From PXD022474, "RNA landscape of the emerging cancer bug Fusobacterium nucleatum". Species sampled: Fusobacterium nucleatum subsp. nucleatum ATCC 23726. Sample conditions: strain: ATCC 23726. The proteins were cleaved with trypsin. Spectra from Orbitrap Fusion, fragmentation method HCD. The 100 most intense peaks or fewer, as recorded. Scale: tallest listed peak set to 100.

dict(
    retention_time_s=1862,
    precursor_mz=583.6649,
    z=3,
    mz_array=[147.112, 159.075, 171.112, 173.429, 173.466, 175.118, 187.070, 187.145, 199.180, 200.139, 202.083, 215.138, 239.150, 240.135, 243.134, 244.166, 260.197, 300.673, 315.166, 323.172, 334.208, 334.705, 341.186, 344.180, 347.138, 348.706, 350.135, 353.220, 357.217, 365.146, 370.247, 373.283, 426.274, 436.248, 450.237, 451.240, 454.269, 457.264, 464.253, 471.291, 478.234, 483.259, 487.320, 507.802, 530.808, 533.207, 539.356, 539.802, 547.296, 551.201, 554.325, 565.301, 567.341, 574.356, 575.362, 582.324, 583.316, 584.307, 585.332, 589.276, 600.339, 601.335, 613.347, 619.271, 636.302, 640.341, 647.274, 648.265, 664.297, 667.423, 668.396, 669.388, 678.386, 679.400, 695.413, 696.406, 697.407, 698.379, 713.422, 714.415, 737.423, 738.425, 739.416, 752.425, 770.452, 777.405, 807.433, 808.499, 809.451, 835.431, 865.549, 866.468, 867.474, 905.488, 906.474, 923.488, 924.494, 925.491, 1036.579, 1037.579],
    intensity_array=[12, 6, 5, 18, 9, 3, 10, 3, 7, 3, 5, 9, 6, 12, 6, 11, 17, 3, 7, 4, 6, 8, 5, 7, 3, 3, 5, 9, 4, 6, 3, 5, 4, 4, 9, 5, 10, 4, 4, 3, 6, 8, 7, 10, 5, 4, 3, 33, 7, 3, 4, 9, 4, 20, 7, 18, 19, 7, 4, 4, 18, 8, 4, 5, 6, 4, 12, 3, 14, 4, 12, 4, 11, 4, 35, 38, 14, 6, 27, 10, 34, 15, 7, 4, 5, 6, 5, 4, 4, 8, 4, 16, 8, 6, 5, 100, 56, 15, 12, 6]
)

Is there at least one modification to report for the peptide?
The answer is no.

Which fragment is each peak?
147.112 [y1]; 260.197 [y2]; 373.283 [y3]; 187.145 [y3 2+]; 487.320 [y4]; 244.166 [y4 2+]; 574.356 [y5]; 737.423 [y6]; 866.468 [y7]; 923.488 [y8]; 1036.579 [y9]; 696.406 [y12 2+]; 471.291 [b4]; 600.339 [b5]; 300.673 [b5 2+]; 713.422 [b6]; 357.217 [b6 2+]; 905.488 [y8-H2O]; 906.474 [y8-NH3]; 239.150 [b2-H2O]; 240.135 [b2-NH3]; 341.186 [b3-NH3]; 454.269 [b4-NH3]; 695.413 [b6-H2O]; 348.706 [b6-NH3 2+]; 808.499 [b7-H2O]; 159.075 [internal GE-CO]; 171.112 [internal IG]; 187.070 [internal GE]; 202.083 [internal SN]; 215.138 [internal TI]; 243.134 [internal IE]; 315.166 [internal SNI]; 344.180 [internal TIE]; 347.138 [internal YSN-H2O]; 350.135 [internal GEY]; 365.146 [internal YSN]; 478.234 [internal YSNI]; 575.362 [y5 13C]; 738.425 [y6 13C]; 867.474 [y7 13C]; 924.494 [y8 13C]; 925.491 [y8 13C2]; 1037.579 [y9 13C]

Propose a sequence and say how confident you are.
QKTIEIIGEYSNILK (almost certain)